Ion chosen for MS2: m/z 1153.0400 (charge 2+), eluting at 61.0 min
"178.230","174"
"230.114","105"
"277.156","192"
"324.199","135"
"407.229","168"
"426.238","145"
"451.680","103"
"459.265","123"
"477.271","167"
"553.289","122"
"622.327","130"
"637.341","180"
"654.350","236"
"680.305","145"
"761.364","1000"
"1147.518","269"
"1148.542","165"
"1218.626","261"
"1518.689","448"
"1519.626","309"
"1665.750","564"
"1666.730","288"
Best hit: LYVTYFGGDAASGLEPDLEC(cam)K
Posterior probability: 90%
Also possible: none in contention
Chemical formula: C103H153N23O35S
Explained intensity: 55%
Neutral mass: 2304.065 Da
Residues whose order the peaks leave open: L1-Y2, V3-T4, G7-A11, S12-E15, P16-K21
Ion assignments: y6 761.36, y16 1665.75, y15 1518.69, y10 1147.52, b2 277.16, b4 477.27, b5-H2O 622.33, b4-H2O 459.27, internal AAS 230.11

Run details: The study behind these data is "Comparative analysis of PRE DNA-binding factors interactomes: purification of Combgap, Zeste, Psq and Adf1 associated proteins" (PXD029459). The material is from Drosophila melanogaster. The sample: strain: S2 cells; material: nuclear extract; extract: immunoprecipitation eluate. Proteolysis was carried out with trypsin. Acquisition instrument: Orbitrap Fusion Lumos.